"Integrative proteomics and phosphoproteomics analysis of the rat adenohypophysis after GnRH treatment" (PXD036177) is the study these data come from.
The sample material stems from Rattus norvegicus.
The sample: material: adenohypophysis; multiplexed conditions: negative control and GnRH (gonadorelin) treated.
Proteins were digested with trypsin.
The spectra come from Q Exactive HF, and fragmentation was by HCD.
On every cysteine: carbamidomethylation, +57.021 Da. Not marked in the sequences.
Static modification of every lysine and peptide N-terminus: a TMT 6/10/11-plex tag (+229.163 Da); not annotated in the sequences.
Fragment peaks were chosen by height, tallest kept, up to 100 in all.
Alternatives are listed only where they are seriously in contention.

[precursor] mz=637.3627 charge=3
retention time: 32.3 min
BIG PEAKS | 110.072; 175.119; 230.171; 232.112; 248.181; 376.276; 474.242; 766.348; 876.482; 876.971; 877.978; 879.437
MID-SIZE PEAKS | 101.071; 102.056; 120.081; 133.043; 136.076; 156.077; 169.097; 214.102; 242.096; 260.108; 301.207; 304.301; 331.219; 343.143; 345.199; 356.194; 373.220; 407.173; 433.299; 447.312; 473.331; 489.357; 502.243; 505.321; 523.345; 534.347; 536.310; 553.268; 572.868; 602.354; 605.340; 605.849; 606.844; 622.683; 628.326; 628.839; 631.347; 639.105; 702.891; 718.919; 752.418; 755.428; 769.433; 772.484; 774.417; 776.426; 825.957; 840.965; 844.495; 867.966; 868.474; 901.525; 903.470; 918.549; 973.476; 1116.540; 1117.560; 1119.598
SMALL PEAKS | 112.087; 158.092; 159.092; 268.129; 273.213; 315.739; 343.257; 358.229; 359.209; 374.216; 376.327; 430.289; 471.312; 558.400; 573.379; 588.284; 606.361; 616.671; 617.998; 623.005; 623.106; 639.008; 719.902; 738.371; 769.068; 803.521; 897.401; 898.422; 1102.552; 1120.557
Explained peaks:
102.056 → immonium E
112.087 → immonium R-NH3
136.076 → immonium Y
158.092 → y1-NH3
175.119 → y1
230.171 → intact tag
331.219 → a1
356.194 → y3-NH3
359.209 → b1
373.220 → y3
474.242 → b2
572.868 → y8^2+
631.347 → precursor-H2O^3+
718.919 → y10^2+
766.348 → b4
769.433 → b9^2+
776.426 → y11^2+
868.474 → b11^2+
879.437 → b5
901.525 → y6-NH3
918.549 → y6
Candidate: EDYELISTKPTR (99%)
Modifications: only the fixed ones
Mass error: +5.2 ppm
Bond coverage: 7 of 11
Neutral mass: 1909.066 Da